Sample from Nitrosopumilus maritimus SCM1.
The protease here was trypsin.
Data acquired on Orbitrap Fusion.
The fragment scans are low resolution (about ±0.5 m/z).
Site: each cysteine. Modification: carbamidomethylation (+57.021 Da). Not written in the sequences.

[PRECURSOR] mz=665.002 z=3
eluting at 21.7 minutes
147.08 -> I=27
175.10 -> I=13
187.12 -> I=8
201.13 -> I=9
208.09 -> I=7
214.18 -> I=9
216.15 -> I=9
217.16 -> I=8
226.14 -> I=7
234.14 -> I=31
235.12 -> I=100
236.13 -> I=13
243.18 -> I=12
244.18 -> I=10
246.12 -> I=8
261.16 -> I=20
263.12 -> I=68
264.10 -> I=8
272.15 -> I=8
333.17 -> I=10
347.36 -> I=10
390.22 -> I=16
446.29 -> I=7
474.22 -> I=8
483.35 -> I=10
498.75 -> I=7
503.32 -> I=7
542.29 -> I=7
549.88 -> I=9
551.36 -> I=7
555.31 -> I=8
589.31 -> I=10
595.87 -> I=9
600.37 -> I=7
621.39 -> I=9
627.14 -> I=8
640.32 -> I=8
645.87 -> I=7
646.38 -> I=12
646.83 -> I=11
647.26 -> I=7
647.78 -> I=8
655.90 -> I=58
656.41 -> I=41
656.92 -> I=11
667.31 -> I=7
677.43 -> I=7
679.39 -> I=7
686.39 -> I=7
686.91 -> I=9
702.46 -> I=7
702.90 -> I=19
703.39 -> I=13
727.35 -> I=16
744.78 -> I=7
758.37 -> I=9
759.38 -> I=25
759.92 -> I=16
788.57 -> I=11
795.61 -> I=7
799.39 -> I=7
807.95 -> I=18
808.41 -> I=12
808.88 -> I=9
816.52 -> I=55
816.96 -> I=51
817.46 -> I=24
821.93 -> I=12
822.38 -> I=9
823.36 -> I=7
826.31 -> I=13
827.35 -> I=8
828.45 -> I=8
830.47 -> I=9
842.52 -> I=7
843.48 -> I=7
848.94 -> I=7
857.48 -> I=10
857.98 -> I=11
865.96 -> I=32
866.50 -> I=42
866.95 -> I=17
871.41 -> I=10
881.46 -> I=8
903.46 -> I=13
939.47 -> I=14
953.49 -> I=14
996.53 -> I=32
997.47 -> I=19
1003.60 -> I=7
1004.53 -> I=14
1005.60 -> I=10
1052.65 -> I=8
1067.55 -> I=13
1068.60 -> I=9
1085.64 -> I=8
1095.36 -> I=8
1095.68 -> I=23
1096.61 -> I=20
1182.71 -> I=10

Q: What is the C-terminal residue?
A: Lysine [K].

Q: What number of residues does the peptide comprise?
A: Residue count: 17.

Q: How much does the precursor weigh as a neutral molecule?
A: That works out to 1991.984 Da: (m/z − 1.00728) × 3.

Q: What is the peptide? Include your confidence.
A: DFVNLNTHVHNIDNVNK
P(correct): 0.99

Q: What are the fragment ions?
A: y_1 147.08, a_2 235.12, y_2-18 243.18, y_2 261.16, b_2 263.12, y_4 474.22, y_5 or b_5 589.31, y_11^2+ 645.87, b_6-17 686.39, y_6 702.46, y_12^2+ or b_12^2+ 702.90, b_6 703.39, y_13^2+ 759.38, y_7-17 799.39, y_7 or y_14^2+ 816.52, y_15^2+ 865.96, y_16^2+ 939.47, y_8 953.49, y_9 1052.65

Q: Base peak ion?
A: Peak at m/z 235.12, assigned a_2: the first 2 residues (DF), charge 1+, minus CO.